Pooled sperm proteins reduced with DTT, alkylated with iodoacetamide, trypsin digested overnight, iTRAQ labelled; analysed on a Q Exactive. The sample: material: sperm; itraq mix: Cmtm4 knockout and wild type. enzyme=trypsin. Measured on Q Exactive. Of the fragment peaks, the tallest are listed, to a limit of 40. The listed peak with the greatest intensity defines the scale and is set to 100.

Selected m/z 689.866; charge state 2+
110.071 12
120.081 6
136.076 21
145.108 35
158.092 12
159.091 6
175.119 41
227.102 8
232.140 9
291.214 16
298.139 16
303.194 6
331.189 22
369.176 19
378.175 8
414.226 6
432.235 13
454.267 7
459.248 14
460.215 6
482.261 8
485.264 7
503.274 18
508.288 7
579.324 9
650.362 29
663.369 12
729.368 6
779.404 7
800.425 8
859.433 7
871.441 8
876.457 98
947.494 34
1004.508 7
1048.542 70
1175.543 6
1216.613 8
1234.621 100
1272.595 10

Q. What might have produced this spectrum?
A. (+144.10)-WTAPEAALYGR [99%]

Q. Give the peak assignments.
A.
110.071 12 ?
120.081 6 ?
136.076 21 immonium Y
145.108 35 whole tag
158.092 12 y1-NH3
159.091 6 immonium W
175.119 41 y1
227.102 8 internal PE
232.140 9 y2
291.214 16 ?
298.139 16 internal APE
303.194 6 a1
331.189 22 b1
369.176 19 internal APEA
378.175 8 y3-NH3
414.226 6 b2-H2O
432.235 13 b2
454.267 7 ?
459.248 14 ?
460.215 6 ?
482.261 8 internal PEAAL
485.264 7 b3-H2O
503.274 18 b3
508.288 7 y4
579.324 9 y5
650.362 29 y6
663.369 12 ?
729.368 6 b5
779.404 7 y7
800.425 8 ?
859.433 7 y8-NH3
871.441 8 b7
876.457 98 y8
947.494 34 y9
1004.508 7 ?
1048.542 70 y10
1175.543 6 ?
1216.613 8 ?
1234.621 100 ?
1272.595 10 ?

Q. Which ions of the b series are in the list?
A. b1, b2, b3, b5 and b7.

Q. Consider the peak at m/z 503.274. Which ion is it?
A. The peak at m/z 503.274 belongs to b3, i.e. the first 3 residues (WTA), charge 1+.